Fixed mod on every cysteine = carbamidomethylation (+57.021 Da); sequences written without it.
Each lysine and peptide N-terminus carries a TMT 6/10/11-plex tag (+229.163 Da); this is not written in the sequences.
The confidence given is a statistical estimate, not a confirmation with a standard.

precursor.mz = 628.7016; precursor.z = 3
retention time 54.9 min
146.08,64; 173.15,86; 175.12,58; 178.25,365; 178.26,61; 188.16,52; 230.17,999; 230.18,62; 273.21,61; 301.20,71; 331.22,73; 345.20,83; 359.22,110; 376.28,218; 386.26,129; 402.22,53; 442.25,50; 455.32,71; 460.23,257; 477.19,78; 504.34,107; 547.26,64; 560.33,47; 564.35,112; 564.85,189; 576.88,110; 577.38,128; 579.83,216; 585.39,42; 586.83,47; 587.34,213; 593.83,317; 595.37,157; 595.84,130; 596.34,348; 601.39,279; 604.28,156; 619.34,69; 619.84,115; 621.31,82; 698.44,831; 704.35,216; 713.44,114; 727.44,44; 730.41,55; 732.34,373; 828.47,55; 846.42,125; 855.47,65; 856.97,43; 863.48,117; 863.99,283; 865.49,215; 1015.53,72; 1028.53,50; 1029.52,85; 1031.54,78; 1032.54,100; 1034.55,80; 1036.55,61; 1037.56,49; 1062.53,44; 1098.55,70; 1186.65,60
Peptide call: DDSGQPKPPQK [near certain, 99%]
Modifications: only the fixed ones | Molecular formula: C74[13C]12H141N18[15N]3O25 | Calculated monoisotopic mass: 1883.0721 Da | Precursor mass error: +5.8 ppm | Intensity explained: 46% | Backbone bonds with an ion: 9 of 10 | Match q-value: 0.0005
Fragment matches:
- tag ion, 230.17
- y3²⁺, 301.20
- b1, 345.20
- y1, 376.28
- b2, 460.23
- y2, 504.34
- b3, 547.26
- y6²⁺, 576.88
- y6²⁺ iso1, 577.38
- b7²⁺, 593.83
- y3, 601.39
- b4, 604.28
- y4, 698.44
- a5, 704.35
- b5, 732.34
- b7, 1186.65

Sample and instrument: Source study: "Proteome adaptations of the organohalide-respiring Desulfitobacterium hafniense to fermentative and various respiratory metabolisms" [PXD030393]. The sample under study is from Desulfitobacterium hafniense DCB-2. Recorded for this sample: strain: DCB-2; material: cells; extract: OFF-Gel peptide fraction; fraction: 07. The proteins were cleaved with trypsin. Data were collected with HCD fragmentation on Orbitrap Fusion Lumos.